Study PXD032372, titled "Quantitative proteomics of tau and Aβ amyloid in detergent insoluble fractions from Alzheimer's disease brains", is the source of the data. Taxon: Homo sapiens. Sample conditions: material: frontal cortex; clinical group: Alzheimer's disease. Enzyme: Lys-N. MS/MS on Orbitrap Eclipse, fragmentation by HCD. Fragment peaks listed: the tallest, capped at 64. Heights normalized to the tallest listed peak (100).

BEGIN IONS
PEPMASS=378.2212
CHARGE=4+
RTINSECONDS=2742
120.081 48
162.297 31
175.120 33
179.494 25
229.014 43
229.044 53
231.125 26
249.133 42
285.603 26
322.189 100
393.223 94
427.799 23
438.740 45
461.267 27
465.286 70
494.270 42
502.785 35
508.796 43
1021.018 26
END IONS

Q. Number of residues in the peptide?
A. 13 residues in total.

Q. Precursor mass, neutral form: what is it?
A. 1508.856 Da = 4 × (m/z − 1.00728).

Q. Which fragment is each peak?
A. 120.081 (imm(F)) | 175.120 (y1) | 249.133 (b2-NH3) | 322.189 (y2) | 393.223 (y3) | 461.267 (y12+++) | 465.286 (y8++) | 494.270 (b4) | 502.785 (b9++) | 508.796 (y9++)

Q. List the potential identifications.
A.
* KHLDSPRLGLAFR (prob. 99%)

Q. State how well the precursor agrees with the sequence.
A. With a calculated m/z of 378.2217, the error comes to -1.2 ppm.

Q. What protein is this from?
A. Isoform 2 of Breast carcinoma-amplified sequence 1 (BCAS1, O75363-2), residues 336 to 348.

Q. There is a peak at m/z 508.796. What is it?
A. The annotation at m/z 508.796 is y9++, which stands for the last 9 residues (SPRLGLAFR), charge 2+.